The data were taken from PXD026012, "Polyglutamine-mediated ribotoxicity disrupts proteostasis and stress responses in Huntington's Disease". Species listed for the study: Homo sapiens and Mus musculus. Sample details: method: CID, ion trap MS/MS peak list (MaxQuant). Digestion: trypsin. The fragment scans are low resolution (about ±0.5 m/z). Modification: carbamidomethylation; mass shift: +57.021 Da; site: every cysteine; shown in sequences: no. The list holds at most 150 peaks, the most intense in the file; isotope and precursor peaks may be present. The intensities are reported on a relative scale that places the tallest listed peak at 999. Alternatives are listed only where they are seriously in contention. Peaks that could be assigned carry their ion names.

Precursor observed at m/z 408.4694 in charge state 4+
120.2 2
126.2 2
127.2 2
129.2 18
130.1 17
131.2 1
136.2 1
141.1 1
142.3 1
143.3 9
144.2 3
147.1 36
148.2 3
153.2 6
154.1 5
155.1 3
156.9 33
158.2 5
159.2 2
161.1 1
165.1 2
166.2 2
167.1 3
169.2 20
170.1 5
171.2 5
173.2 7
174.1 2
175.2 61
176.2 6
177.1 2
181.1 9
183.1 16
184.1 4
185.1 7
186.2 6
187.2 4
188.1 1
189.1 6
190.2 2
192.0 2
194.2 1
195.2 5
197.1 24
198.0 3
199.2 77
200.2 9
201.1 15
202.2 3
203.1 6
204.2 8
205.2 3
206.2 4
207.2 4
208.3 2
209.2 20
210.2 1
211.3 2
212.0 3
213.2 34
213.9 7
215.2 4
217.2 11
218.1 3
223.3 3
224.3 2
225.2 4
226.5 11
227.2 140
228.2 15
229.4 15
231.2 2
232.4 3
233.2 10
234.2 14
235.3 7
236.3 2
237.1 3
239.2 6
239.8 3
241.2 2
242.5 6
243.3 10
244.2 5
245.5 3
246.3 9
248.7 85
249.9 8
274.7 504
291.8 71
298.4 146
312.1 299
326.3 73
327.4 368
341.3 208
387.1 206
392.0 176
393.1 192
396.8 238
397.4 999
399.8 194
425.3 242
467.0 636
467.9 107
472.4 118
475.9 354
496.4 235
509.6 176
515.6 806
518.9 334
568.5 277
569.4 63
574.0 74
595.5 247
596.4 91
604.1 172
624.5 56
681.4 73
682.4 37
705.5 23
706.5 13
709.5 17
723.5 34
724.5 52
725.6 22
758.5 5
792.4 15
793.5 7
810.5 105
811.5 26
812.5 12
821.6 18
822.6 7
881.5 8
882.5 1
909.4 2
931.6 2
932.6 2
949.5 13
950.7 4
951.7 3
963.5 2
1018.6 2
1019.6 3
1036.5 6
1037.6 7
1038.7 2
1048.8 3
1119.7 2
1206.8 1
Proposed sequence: none found